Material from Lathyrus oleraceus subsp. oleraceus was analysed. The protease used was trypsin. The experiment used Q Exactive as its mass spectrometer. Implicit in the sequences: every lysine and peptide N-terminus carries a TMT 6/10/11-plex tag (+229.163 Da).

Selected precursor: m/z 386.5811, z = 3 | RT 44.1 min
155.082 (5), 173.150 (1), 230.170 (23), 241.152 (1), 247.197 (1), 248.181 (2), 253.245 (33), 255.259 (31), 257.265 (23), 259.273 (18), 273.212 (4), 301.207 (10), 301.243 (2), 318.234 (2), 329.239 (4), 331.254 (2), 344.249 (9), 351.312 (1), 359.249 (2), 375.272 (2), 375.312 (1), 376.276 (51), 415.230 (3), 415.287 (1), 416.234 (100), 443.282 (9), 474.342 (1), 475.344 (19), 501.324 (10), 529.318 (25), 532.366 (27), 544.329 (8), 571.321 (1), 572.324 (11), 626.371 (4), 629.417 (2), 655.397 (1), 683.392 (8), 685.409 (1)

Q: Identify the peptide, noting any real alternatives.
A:
- ADLPGVK (prob. 99%)

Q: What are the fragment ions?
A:
b2	416.234
y1	376.276
y3	532.366
b3	529.318
tag ion	230.170
y2	475.344
a3	501.324
b1	301.207
b5	683.392
internal PG	155.082
a1	273.212
b4	626.371
y4	629.417
y1-NH3	359.249
a5	655.397

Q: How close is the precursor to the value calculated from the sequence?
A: Theory gives m/z 386.5813; the error is then -0.6 ppm.

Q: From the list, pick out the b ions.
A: b1, b2, b3, b4 and b5.

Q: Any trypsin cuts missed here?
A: No, none.